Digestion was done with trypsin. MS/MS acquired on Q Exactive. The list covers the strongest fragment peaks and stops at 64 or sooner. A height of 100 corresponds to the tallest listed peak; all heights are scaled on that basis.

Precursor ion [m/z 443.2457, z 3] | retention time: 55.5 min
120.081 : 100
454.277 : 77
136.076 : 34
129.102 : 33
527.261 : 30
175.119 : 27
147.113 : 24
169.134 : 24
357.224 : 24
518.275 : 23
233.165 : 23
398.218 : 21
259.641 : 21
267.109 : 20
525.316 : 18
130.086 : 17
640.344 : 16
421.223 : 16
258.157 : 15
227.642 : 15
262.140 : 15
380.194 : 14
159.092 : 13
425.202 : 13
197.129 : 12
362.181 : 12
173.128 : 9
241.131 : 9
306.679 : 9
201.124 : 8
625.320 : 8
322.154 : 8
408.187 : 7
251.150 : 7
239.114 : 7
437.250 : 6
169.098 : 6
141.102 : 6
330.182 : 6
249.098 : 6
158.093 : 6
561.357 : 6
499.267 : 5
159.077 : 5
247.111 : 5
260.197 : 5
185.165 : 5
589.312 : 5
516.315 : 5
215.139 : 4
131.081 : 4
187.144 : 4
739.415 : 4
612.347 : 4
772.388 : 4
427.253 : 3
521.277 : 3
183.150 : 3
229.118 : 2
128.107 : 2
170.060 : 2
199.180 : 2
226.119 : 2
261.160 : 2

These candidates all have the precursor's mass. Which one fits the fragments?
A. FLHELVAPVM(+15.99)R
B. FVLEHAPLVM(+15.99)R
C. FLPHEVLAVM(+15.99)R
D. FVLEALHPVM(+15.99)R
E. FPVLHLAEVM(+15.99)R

A fits best.

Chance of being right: 0.99
Fragment matches: 120.081 (imm. F), 158.093 (y1-NH3), 175.119 (y1), 227.642 (y4-CH4SO++), 233.165 (a2), 258.157 (y2-CH4SO), 259.641 (y4++), 261.160 (b2), 322.154 (y2), 357.224 (y3-CH4SO), 362.181 (int(LHE-H2O)), 380.194 (int(LHE)), 398.218 (b3), 421.223 (y3), 454.277 (y4-CH4SO), 499.267 (a4), 518.275 (y4), 525.316 (y5-CH4SO), 527.261 (b4), 589.312 (y5), 612.347 (a5), 640.344 (b5), 739.415 (b6)